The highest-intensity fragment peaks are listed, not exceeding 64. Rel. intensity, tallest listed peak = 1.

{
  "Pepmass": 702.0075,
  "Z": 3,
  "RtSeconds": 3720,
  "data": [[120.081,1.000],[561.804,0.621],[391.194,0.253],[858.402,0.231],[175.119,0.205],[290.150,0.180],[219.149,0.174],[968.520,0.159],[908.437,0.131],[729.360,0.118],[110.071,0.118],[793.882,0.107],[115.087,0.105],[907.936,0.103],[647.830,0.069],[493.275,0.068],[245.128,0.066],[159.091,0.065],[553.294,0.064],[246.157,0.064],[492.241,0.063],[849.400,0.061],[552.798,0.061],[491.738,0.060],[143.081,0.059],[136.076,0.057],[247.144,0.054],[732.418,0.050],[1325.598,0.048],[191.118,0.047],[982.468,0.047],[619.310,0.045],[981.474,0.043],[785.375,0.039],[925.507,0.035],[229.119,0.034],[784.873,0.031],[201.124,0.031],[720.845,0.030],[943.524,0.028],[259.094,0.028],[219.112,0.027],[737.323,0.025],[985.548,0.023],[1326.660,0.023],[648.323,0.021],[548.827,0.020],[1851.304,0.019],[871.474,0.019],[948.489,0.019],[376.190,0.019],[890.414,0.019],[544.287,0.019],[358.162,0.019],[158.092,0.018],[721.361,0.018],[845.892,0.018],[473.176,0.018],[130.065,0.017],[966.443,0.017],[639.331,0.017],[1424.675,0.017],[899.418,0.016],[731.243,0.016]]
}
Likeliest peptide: AAFVEEYGDHPIRLDSER 99%
PTMs: none; Precursor mass error: -0.7 ppm; Share of listed intensity explained: 84%; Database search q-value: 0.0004; Observed mass: 2103.001 Da; Order not shown by the fragments: G8-D9, P11-R13, L14-D15, S16-E17
Peak labels: 175.119 [y1]; 391.194 [y3]; 619.310 [y5]; 985.548 [y8]; 493.275 [y8(2+)]; 561.804 [y9(2+)]; 647.830 [y11(2+)]; 729.360 [y12(2+)]; 793.882 [y13(2+)]; 858.402 [y14(2+)]; 907.936 [y15(2+)]; 981.474 [y16(2+)]; 143.081 [b2]; 290.150 [b3]; 158.092 [y1-NH3]; 968.520 [y8-NH3]; 552.798 [y9-H2O(2+)]; 553.294 [y9-NH3(2+)]; 720.845 [y12-NH3(2+)]; 784.873 [y13-H2O(2+)]; 785.375 [y13-NH3(2+)]; 849.400 [y14-H2O(2+)]; 899.418 [y15-NH3(2+)]; 115.087 [a2]; 191.118 [internal AF-CO]; 201.124 [internal VE-CO]; 219.112 [internal AF]; 219.149 [internal FV-CO]; 229.119 [internal VE]; 247.144 [internal FV]; 259.094 [internal EE]; 358.162 [internal VEE]; 376.190 [internal FVE]; 473.176 [internal YGDH]; 110.071 [Imm-H]; 120.081 [Imm-F]; 136.076 [Imm-Y]; 908.437 [y15(2+) isotope]

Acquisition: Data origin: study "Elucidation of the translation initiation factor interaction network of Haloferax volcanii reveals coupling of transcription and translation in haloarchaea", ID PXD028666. The specimen is from Haloferax volcanii. Conditions of this sample: material: cytoplasmic extract, nickel affinity eluate; extract: His6-tag co-affinity isolation, tryptic digest. Cleaved with trypsin. Note that the data were acquired on LTQ Orbitrap Velos with HCD fragmentation.